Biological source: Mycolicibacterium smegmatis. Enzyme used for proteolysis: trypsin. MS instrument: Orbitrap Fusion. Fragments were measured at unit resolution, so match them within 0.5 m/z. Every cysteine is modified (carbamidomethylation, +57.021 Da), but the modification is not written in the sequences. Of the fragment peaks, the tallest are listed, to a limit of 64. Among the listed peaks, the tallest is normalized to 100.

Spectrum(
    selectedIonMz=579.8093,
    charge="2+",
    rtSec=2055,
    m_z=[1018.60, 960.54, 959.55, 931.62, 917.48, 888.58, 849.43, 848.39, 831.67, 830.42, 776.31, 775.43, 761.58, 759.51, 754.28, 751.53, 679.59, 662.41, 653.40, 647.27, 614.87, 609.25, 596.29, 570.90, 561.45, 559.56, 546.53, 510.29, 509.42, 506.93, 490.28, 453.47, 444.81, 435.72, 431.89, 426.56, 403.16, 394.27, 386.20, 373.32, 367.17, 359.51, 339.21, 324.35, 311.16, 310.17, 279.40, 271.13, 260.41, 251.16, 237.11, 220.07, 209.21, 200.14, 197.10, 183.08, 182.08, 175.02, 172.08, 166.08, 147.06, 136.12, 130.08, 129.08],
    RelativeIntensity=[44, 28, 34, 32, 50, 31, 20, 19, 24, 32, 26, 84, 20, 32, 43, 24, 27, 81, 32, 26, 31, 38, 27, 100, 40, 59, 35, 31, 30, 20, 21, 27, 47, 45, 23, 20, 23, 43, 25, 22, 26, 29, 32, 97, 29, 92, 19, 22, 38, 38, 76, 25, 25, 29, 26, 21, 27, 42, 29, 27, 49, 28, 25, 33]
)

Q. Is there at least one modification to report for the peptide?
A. No, there is none to report.

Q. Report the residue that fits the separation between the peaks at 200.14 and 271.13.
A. It works out to 70.99, which fits alanine (A) (residue mass 71.04).

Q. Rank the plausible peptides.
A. QAAILTAEADR
ID confidence: high

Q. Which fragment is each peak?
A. 172.08 a2, 175.02 y1, 182.08 b2-H2O, 200.14 b2, 271.13 b3, 367.17 b4-NH3, 444.81 y8++, 490.28 y4, 561.45 y5, 570.90 prec-H2O++, 662.41 y6, 775.43 y7, 776.31 y7 isotope, 888.58 y8, 959.55 y9

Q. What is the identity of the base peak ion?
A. Ion: prec-H2O++. m/z: 570.90. Corresponds to the whole peptide after loss of water.

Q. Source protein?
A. SPFH domain/band 7 family protein (MSMEI_3074, I7FLD9), residues 222 to 232.

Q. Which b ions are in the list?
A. b2 and b3.